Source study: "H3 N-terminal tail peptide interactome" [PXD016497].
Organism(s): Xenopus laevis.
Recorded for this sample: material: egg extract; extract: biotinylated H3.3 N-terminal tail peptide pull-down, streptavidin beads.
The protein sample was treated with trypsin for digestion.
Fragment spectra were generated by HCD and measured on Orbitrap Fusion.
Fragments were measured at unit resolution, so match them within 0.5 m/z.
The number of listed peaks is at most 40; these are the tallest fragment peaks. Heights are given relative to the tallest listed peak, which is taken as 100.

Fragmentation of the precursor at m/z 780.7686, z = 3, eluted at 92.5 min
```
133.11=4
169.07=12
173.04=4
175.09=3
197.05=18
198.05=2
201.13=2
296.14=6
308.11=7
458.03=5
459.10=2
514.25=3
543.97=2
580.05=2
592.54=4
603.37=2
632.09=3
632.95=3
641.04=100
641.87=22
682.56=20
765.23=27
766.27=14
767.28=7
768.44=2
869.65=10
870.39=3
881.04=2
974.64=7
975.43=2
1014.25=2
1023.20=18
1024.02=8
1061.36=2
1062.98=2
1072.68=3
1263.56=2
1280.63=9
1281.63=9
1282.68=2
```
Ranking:
1. PVVPPIPMNDPPPGFRDILLR (high)
Modified residues: none | Calculated mass: 2339.2824 Da | Protein: Pyruvate carboxylase (LOC108715122, A0A1L8GCZ4) | Position in protein: 527-547 | Protein's organism: Xenopus laevis | Observed mass: 2339.284 Da | Order taken from the database: P1-V2, P5-I6, P7-D10, P13-D17
Fragment annotation:
m/z 641.04: y11^2+
m/z 682.56: y18^3+
m/z 197.05: b2
m/z 1023.20: y18^2+
m/z 169.07: a2
m/z 869.65: y15^2+
m/z 1280.63: y11
m/z 1281.63: y11 iso1
m/z 974.64: y17^2+
m/z 296.14: b3
m/z 592.54: y10^2+
m/z 514.25: y4
m/z 175.09: y1
m/z 1072.68: y19^2+
m/z 543.97: y9^2+
m/z 603.37: b6
m/z 580.05: y15^3+
m/z 201.13: y3^2+